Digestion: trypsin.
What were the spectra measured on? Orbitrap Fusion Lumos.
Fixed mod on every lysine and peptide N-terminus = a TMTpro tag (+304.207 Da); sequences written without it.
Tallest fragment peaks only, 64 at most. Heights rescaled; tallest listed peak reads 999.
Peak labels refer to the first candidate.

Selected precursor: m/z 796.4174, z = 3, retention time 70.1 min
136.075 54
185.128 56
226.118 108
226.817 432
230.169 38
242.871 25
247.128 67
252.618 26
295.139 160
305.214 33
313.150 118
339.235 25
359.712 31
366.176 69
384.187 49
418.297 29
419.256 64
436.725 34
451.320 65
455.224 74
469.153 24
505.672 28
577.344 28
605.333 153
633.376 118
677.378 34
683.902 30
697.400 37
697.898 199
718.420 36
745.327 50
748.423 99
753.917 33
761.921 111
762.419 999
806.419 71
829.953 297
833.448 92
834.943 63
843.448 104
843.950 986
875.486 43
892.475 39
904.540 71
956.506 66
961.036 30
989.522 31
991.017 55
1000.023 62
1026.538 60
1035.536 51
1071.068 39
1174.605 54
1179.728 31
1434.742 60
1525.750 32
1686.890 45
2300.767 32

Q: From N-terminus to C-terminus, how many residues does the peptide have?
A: The peptide is 15 residues long.

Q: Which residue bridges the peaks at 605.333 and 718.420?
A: The separation is 113.087, consistent with leucine or isoleucine (L/I) at residue mass 113.084.

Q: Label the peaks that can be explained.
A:
ion	m/z
immonium Y	136.08
AI internal	185.13
PQ internal	226.12
y2	247.13
PQS-H2O internal	295.14
intact tag	305.21
PQS internal	313.15
PQSA internal	384.19
b1	419.26
PQSAA internal	455.22
a2	577.34
b2	605.33
b5++	633.38
DKE internal	677.38
b6++	697.90
b3	718.42
b7++	762.42
DKEE internal	806.42
b4	833.45
b8-H2O++	834.94
b8++	843.95
b9++	892.48
b10++	956.51
b11-H2O++	991.02
b11++	1000.02
b12-H2O++	1026.54
b12++	1035.54
b13++	1071.07
b8	1686.89

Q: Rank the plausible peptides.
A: NWIDKEEYPQSAAID (confident, 99%)

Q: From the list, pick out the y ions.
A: y2.

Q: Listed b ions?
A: b1, b2, b3, b4, b5, b6, b7, b8, b9, b10, b11, b12 and b13.